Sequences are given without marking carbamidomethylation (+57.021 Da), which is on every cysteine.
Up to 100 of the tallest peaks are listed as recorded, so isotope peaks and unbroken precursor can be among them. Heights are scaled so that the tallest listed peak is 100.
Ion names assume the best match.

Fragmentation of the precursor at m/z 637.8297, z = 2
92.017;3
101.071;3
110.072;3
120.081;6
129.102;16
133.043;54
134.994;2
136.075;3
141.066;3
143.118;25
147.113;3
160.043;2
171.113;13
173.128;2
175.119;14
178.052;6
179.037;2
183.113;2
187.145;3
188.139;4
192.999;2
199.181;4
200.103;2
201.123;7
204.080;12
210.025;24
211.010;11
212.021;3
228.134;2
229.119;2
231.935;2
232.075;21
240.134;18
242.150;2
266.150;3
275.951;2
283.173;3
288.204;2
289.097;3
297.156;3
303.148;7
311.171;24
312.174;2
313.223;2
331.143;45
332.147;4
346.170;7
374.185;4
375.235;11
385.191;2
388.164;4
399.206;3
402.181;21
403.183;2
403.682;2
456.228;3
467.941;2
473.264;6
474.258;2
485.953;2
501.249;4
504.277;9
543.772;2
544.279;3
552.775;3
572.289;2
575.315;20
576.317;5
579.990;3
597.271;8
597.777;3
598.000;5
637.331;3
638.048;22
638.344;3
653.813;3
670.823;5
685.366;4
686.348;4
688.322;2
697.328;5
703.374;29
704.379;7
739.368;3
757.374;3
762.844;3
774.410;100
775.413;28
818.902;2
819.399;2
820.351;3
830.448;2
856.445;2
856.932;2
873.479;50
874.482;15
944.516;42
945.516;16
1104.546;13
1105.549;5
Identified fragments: y1 +R 175.119, y2 +L 288.204, y3 +S 375.235, y4 +E 504.277, y5 +A 575.315, y6 +Q 703.374, y7 +A 774.410, y8 +V 873.479, y9 +A 944.516, y10 +C 1104.546, y10++ 552.775, b2 +GI 171.113, b3 +C 331.143, b4 +A 402.181, b5 +V 501.249, b6 +A 572.289, y6-H2O 685.366, y6-NH3 686.348, y8-NH3 856.445, y10-H2O++ 543.772, a2 143.118, a3 303.148, a4 374.185, int SL-CO 173.128, int SL-H2O 183.113, int AQ 200.103, int SL 201.123, int CA-CO 204.080, int CA 232.075, int AVA 242.150, imm(Q) 101.071, imm(C(cam)) 133.043, b3 13C 332.147, b4 13C 403.183, y10-H2O++ 13C 544.279, y5 13C 576.317, y6 13C 704.379, y7 13C 775.413, y8 13C 874.482, y9 13C 945.516, y10 13C 1105.549
Rank 1: GICAVAQAESLR
Confidence in the match: confident
Chemical formula: C52H91N17O18S; Calculated mass: 1273.6449 Da; Precursor error: -0.0 ppm; Backbone bonds with an ion: 10 of 11

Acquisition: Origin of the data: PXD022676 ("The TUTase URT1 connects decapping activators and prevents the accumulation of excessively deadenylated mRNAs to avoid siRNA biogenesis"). The biological material was derived from Nicotiana tabacum. Sample conditions: material: leaves; treatment: formaldehyde crosslinking; extract: anti-myc immunoprecipitation. MS used: Q Exactive.